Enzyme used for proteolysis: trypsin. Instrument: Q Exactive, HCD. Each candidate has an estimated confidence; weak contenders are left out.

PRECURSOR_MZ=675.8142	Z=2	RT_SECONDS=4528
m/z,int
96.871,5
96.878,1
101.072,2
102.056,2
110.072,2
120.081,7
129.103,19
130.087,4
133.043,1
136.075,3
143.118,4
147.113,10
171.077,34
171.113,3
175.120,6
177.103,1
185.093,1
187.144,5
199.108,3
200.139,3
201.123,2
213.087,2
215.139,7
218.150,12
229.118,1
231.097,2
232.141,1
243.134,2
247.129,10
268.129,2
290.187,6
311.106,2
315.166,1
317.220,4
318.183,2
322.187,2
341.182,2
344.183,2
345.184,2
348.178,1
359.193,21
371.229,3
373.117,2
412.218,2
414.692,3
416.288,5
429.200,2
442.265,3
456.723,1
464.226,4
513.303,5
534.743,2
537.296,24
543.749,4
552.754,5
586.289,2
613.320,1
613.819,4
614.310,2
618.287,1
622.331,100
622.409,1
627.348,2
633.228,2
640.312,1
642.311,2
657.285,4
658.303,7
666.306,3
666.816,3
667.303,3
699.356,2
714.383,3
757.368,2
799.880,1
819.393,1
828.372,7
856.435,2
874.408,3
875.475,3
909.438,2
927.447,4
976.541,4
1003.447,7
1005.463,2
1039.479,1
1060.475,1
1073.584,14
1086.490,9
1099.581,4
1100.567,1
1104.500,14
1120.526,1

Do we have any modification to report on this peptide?
Yes, the peptide has carbamidomethylation on C9.

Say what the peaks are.
mz,ion
247.129,y2 +LD
348.178,y3 +T
371.229,b3 +KIE
442.265,b4 +A
513.303,b5 +A
627.348,b7 +GG
714.383,b8 +S
874.408,b9 +C(cam)
1003.447,b10 +E
1104.500,b11 +T
552.754,b11 2+
229.118,y2-H2O
429.200,b9-NH3 2+
1086.490,b11-H2O
543.749,b11-H2O 2+
666.816,parent-H2O 2+
667.303,parent-NH3 2+
102.056,immonium E
133.043,immonium C(cam)

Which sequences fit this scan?
1) KIEAAGGSC(cam)ETLD	0.99

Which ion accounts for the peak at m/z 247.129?
Ion: y2. m/z: 247.129. Corresponds to the last 2 residues (LD), charge 1+.

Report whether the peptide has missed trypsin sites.
After K1; 1 in total.